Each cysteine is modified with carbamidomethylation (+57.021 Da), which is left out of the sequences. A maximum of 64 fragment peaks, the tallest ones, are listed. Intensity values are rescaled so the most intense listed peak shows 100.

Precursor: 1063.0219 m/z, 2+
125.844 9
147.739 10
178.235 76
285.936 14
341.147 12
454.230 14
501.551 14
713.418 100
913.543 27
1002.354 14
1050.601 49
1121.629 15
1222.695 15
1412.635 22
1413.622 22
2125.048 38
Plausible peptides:
1) VGDWADCVTAHSLPGEGILK (confidence 90%)
Modified residues: only the fixed ones
Share of listed intensity explained: 65%
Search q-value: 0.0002
Precursor neutral mass: 2124.029 Da
Residues whose order the peaks leave open: V1-V8, S12-L13, P14-K20
Peak identities: int. PGEG = 341.147, int. PGEGI = 454.230, y7 = 713.418, y9 = 913.543, y10 = 1050.601, y11 = 1121.629, y12 = 1222.695, b13 = 1412.635, p = 2125.048

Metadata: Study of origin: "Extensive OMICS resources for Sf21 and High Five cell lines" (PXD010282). The study's record names Spodoptera frugiperda and Trichoplusia ni. The enzyme used for digestion was trypsin. Fragment peaks have been charge-reduced to 1+ wherever their charge could be determined.